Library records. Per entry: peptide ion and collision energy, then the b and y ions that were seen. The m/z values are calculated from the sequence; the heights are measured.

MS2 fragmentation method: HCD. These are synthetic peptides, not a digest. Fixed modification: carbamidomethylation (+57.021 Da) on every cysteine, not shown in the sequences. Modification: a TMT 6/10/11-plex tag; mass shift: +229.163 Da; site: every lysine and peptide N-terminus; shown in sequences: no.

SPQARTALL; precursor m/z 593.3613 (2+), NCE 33
-----
132.102 [4] y1+
245.186 [14] y2+
287.190 [5] y5++
317.202 [100] b1+
385.230 [30] b5++
435.264 [8] y8++
435.753 [17] b6++
471.272 [24] b7++
527.814 [73] b8++
542.314 [17] b3+
613.351 [10] b4+
644.409 [3] y6+
772.468 [4] y7+
869.520 [96] y8+
-----

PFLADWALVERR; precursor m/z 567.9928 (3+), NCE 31
-----
166.114 [49] y2++
175.119 [16] y1+
280.169 [2] y4++
331.220 [5] y2+
336.711 [4] y5++
372.230 [4] y6++
460.263 [4] y3+
465.269 [84] y7++
474.291 [5] b2+
522.783 [2] y8++
558.301 [1] y9++
559.331 [6] y4+
587.375 [8] b3+
614.844 [2] y10++
658.413 [6] b4+
672.415 [7] y5+
688.378 [3] y11++
743.452 [3] y6+
764.430 [15] b11++
773.440 [100] b5+
929.532 [4] y7+
959.519 [6] b6+
1030.556 [10] b7+
1143.640 [4] b8+
1242.708 [2] b9+
1371.751 [10] b10+
-----

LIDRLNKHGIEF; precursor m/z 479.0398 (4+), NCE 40
-----
166.086 [46] y1+
295.129 [1] y2+
343.254 [11] b1+
364.237 [7] b4++
420.779 [2] b5++
437.955 [100] b7+++
456.338 [5] b2+
477.800 [9] b6++
483.642 [32] b8+++
502.649 [97] b9+++
540.343 [9] b10+++
571.365 [15] b3+
583.358 [5] b11+++
656.429 [3] b7++
753.469 [2] b9++
954.593 [1] b6+
-----

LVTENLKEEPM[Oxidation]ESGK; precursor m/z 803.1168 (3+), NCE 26
-----
343.254 [20] b1+
628.903 [20] b7++
693.424 [20] b8++
757.945 [100] b9++
893.460 [20] y6+
-----

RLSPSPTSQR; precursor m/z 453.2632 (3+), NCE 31
-----
175.119 [71] y1+
193.639 [12] b1++
293.697 [17] b3++
294.659 [20] y5++
338.175 [15] y6++
385.740 [24] b5++
390.210 [14] y3+
484.790 [27] b7++
491.257 [23] y4+
528.306 [37] b8++
588.310 [100] y5+
592.335 [24] b9++
675.342 [22] y6+
770.472 [14] b5+
772.395 [36] y7+
859.427 [7] y8+
-----

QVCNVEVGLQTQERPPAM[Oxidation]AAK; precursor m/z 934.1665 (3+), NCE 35
-----
358.229 [100] b1+
376.276 [37] y1+
447.313 [21] y2+
457.297 [42] b2+
465.768 [11] y7++
518.350 [21] y3+
543.818 [5] y8++
617.328 [26] b3+
731.371 [42] b4+
830.439 [32] b5+
921.509 [11] y15++
930.528 [16] y7+
935.986 [26] b14++
959.482 [63] b6+
986.030 [5] y16++
1058.550 [37] b7+
1115.572 [21] b8+
1172.601 [11] y19++
1222.135 [5] y20++
1228.656 [21] b9+
1356.714 [11] b10+
1457.762 [5] b11+
1714.863 [11] b13+
-----

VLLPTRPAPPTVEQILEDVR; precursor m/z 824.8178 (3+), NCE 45
-----
175.119 [38] y1+
195.111 [2] y3++
274.187 [100] y2+
329.239 [32] b1+
389.214 [5] y3+
442.323 [41] b2+
455.308 [3] b6++
518.257 [2] y4+
539.353 [5] b8++
555.407 [41] b3+
587.879 [1] b9++
631.341 [3] y5+
636.406 [1] b10++
686.929 [8] b11++
698.378 [1] y12++
736.464 [4] b12++
744.425 [2] y6+
753.507 [3] b5+
800.985 [11] b13++
865.014 [6] b14++
872.484 [4] y7+
921.556 [1] b15++
1001.526 [3] y8+
1100.595 [2] y9+
1201.642 [2] y10+
1298.695 [4] y11+
1395.748 [5] y12+
1563.838 [4] y14+
-----

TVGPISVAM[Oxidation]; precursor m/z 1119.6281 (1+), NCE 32
-----
166.053 [4] y1+
237.090 [7] y2+
331.218 [37] b1+
423.191 [4] y4+
430.286 [58] b2+
487.308 [47] b3+
584.361 [10] b4+
633.328 [5] y6+
690.349 [6] y7+
697.445 [66] b5+
784.477 [100] b6+
789.417 [2] y8+
883.545 [68] b7+
954.582 [54] b8+
-----